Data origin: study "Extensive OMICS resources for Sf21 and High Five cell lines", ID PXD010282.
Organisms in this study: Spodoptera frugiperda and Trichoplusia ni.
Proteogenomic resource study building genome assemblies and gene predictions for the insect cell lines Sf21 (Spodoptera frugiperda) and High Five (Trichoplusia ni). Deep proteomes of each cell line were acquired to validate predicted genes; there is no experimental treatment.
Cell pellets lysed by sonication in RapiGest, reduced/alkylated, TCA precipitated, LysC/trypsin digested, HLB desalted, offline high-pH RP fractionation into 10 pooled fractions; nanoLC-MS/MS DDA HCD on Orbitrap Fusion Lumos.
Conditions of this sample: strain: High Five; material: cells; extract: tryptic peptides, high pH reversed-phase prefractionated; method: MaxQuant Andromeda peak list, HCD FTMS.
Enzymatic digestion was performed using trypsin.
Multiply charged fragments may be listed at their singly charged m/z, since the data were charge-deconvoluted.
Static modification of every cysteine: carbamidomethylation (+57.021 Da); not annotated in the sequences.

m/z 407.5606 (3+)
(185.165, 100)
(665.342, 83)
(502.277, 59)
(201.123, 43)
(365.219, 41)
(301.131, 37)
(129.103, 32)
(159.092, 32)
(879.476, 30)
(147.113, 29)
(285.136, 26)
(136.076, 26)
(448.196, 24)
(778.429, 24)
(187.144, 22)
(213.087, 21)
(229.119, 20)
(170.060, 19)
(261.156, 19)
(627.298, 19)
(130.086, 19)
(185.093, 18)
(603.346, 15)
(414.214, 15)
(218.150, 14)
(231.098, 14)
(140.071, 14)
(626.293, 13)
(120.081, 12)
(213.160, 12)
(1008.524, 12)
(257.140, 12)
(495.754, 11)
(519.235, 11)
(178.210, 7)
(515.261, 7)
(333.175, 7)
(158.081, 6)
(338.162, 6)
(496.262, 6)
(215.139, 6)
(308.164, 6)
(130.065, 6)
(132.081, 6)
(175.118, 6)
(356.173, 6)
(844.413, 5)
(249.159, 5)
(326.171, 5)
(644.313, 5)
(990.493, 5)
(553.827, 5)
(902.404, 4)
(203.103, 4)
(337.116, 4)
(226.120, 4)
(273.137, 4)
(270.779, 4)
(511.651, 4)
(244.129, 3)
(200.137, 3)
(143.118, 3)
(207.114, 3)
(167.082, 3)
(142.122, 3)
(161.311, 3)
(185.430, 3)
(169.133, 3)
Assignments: 120.081 -> imm. F; 129.103 -> y1-H2O; 130.086 -> y1-NH3; 136.076 -> imm. Y; 147.113 -> y1; 185.165 -> a2; 187.144 -> int. TI-CO; 201.123 -> y2-NH3; 203.103 -> int. ET-CO; 213.087 -> int. ET-H2O; 213.160 -> b2; 215.139 -> int. TI; 218.150 -> y2; 229.119 -> int. VE; 231.098 -> int. ET; 257.140 -> int. HF-CO; 273.137 -> int. YH-CO; 285.136 -> int. HF; 301.131 -> int. YH; 333.175 -> y5²⁺; 356.173 -> int. HFA; 365.219 -> y3; 414.214 -> int. IYH; 448.196 -> int. YHF; 495.754 -> y8-H2O²⁺; 502.277 -> y4; 515.261 -> int. TIYH; 519.235 -> int. YHFA; 665.342 -> y5; 778.429 -> y6; 879.476 -> y7; 1008.524 -> y8
Candidate sequences:
1. LVETIYHFAK [99%]
Theoretical neutral mass: 1219.6601 Da | Precursor mass error: -0.1 ppm | Cleavages seen: 8 of 9 | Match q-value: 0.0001